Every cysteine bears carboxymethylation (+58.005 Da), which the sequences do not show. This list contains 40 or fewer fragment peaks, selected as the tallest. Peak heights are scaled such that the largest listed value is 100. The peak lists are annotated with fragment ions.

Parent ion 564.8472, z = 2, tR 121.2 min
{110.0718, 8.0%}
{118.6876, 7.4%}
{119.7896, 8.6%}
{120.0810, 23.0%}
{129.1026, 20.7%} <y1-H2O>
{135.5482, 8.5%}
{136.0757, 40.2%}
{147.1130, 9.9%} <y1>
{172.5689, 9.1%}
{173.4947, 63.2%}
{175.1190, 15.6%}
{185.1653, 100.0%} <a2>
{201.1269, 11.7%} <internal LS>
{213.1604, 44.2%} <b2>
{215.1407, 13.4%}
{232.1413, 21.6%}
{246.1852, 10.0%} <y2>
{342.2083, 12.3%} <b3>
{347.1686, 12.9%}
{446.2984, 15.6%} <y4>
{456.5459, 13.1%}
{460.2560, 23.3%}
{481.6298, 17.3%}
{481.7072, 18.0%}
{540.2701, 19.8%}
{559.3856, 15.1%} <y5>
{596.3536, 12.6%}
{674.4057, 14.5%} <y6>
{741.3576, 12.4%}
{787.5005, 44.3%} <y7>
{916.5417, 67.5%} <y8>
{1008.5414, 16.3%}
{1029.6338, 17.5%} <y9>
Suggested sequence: VLEIDLSLVK, secure
PTMs: none | Molecular formula: C52H93N11O16 | Monoisotopic mass: 1127.6802 Da | Mass error: -0.3 ppm | Share of listed intensity explained: 51% | Measured neutral mass: 1127.680 Da | Termini: one end was not made by the enzyme | Order not fixed by the main ion series: S7-L8

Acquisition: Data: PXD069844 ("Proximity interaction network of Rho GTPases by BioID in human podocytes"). Sampled organism(s): Homo sapiens. Sample conditions: material: immortalized podocytes, streptavidin pulldown; treatment: BioID bait Rac1; genotype: wild type. The sample was digested using trypsin. The mass spectrometer was Orbitrap Fusion.